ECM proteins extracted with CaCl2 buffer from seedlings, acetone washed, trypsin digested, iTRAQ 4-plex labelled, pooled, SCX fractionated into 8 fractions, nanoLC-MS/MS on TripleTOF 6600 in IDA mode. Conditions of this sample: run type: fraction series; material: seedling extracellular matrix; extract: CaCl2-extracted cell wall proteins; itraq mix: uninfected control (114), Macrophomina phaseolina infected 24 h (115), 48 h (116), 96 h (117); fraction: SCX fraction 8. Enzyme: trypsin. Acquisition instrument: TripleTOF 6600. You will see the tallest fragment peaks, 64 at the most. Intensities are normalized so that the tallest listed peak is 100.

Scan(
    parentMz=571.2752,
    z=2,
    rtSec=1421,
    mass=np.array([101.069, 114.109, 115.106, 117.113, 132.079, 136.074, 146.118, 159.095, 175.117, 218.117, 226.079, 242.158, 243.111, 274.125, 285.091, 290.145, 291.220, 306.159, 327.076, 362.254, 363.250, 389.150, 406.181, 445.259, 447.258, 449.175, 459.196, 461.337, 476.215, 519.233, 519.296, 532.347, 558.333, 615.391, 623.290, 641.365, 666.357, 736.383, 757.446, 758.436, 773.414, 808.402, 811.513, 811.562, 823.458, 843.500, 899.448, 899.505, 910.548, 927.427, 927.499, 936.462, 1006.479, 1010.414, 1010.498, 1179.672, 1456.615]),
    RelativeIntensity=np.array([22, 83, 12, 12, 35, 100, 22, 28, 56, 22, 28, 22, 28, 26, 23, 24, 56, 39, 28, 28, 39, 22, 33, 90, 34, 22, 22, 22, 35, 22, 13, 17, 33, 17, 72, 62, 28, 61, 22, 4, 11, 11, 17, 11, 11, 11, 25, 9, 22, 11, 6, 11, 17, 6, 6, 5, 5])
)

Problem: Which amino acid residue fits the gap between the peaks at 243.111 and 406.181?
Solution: The interval measures 163.070 and matches tyrosine (Y), residue mass 163.063.

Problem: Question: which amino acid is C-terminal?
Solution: R (arginine).

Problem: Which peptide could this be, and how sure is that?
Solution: NQYLFWDR (99%)

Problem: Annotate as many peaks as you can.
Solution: 175.117 is y1 +R | 290.145 is y2 +D | 476.215 is y3 +W | 623.290 is y4 +F | 736.383 is y5 +L | 899.448 is y6 +Y | 243.111 is b2 +NQ | 406.181 is b3 +Y | 459.196 is y3-NH3 | 1010.498 is y7-NH3 | 226.079 is b2-NH3 | 389.150 is b3-NH3 | 101.069 is immonium Q | 136.074 is immonium Y

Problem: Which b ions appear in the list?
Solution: b2 and b3.

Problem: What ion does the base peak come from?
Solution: That peak, m/z 136.074, is immonium Y: the immonium ion of tyrosine.

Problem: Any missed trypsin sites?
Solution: None present.